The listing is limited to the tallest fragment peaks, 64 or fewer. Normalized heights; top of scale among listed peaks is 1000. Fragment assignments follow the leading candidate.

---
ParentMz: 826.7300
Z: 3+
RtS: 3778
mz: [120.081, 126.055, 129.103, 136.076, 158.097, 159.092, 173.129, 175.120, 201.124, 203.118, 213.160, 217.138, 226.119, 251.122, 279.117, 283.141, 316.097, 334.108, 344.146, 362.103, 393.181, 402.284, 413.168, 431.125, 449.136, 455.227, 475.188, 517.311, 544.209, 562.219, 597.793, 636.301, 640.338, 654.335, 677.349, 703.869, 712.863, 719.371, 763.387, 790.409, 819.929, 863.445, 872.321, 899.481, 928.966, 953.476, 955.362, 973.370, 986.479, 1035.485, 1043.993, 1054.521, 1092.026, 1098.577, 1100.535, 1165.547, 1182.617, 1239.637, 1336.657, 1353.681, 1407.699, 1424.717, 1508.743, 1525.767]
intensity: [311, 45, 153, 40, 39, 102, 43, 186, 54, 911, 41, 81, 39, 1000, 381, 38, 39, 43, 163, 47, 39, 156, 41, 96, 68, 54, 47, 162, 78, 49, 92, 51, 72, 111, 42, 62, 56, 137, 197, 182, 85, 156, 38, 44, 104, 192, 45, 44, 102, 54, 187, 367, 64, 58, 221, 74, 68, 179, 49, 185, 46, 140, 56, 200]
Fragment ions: 120.081 F immonium, 136.076 Y immonium, 173.129 internal-SI-CO, 175.120 y1, 201.124 internal-SI, 251.122 a2, 279.117 b2, 316.097 internal-DMS-H2O, 334.108 internal-DMS, 344.146 internal-LDD, 362.103 internal-DDM, 402.284 y3, 449.136 internal-DDMS, 475.188 internal-MLDD, 517.311 y4, 677.349 y12²⁺, 712.863 y13²⁺, 719.371 y6, 763.387 y14²⁺, 790.409 y7, 819.929 y15²⁺, 863.445 y16²⁺, 928.966 y17²⁺, 953.476 y8, 986.479 y18²⁺, 1035.485 y19-NH3²⁺, 1043.993 y19²⁺, 1054.521 y9, 1092.026 y20-NH3²⁺, 1100.535 y20²⁺, 1182.617 y10, 1239.637 y11, 1336.657 y12-NH3, 1353.681 y12, 1407.699 y13-NH3, 1424.717 y13, 1508.743 y14-NH3, 1525.767 y14
Leading candidate: FMLDDMSITANGKTYASDDVKR
Chance of being right: 0.99
Modified residues: none | Formula: C105H168N28O37S2 | Calculated mass: 2477.1567 Da | Error: +4.6 ppm | Share of listed intensity explained: 70% | Bond coverage: 18 of 21 | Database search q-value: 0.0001 | Precursor neutral mass: 2477.168 Da | Order taken from the database: F1-M2, S17-D18, V20-K21

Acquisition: Enzyme: trypsin. Instrument: Orbitrap Fusion Lumos (fragmentation by HCD).